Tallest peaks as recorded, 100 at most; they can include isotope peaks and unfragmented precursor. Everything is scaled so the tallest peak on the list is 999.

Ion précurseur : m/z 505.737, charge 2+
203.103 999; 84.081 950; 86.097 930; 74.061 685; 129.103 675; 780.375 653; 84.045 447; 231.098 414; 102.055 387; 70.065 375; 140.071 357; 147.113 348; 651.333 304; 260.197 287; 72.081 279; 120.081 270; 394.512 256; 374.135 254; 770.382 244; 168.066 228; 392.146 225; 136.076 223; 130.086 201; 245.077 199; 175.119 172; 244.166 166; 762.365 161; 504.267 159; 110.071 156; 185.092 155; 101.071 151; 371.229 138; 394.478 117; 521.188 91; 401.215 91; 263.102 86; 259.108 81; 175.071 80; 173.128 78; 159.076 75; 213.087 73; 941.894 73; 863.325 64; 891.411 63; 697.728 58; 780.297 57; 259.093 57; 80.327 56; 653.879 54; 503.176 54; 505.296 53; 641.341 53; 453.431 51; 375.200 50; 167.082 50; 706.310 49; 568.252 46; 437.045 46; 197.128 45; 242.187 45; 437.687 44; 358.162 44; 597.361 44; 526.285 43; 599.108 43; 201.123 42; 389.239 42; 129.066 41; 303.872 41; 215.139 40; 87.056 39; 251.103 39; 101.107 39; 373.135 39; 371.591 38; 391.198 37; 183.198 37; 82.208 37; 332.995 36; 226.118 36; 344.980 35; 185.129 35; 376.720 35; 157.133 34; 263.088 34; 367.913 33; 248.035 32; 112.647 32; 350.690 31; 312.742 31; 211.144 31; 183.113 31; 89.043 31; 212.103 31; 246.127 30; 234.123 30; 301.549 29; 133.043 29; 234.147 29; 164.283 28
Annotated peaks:
203.103	a2
84.081	K-NH3 immonium
86.097	L/I immonium
74.061	a1
129.103	y1-H2O
780.375	y6
84.045	E-H2O immonium
231.098	b2
102.055	E immonium
147.113	y1
651.333	y5
260.197	y2
120.081	F immonium
374.135	internal EFD-H2O
392.146	internal EFD
130.086	y1-NH3
762.365	y6-H2O
371.229	y3-H2O
521.188	internal EEFD
213.087	b2-H2O
891.411	y7-H2O
242.187	y2-H2O
358.162	internal DEL
389.239	y3
101.107	K immonium
Call: TEEFDELK [very strong, 99%]
Modified residues: none; Chemical formula: C44H67N9O18; Monoisotopic mass: 1009.4604 Da; Bond coverage: 5 of 7; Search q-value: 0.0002; Measured neutral mass: 1009.459 Da

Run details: The origin of the sample is Schistosoma mansoni. Conditions of this sample: material: esophageal fragment; time: adult, 45 days after mouse infection. Enzyme: trypsin.